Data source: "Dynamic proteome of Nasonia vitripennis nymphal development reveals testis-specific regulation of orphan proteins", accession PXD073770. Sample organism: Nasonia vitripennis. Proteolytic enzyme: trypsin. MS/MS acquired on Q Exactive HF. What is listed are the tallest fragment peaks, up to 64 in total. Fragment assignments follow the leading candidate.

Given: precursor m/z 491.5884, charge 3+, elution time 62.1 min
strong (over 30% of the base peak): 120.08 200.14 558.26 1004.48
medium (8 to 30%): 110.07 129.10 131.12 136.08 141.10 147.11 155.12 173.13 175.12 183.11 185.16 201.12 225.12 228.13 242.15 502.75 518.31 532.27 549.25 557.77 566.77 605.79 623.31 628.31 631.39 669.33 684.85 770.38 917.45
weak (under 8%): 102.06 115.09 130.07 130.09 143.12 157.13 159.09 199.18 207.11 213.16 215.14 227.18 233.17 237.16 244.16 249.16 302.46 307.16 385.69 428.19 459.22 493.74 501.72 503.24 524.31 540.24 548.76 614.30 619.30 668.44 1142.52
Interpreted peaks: {"102.06": "E immonium", "110.07": "H immonium", "120.08": "F immonium", "199.18": "int. IL-CO", "200.14": "a2+", "227.18": "int. IL", "228.13": "b2+", "242.15": "int. LQ", "385.69": "y6++", "459.22": "y7++", "493.74": "y8-H2O++", "502.75": "y8++", "532.27": "y4+", "557.77": "y9-H2O++", "558.26": "y9-NH3++", "566.77": "y9++", "614.30": "y10-H2O++", "623.31": "y10++", "669.33": "y5+", "770.38": "y6+", "917.45": "y7+", "1004.48": "y8+"}
Peptide: NILQSFTHRDEL [99%]
Molecular formula: C64H101N19O21
Backbone bonds with an ion: 7 of 11
Protein: Endoplasmic reticulum resident protein 29 (A0A7M7IQS2)
Position in protein: 241-252
Taxon: Nasonia vitripennis
Measured neutral mass: 1471.743 Da
Order not fixed by the main ion series: N1-I2, R9-L12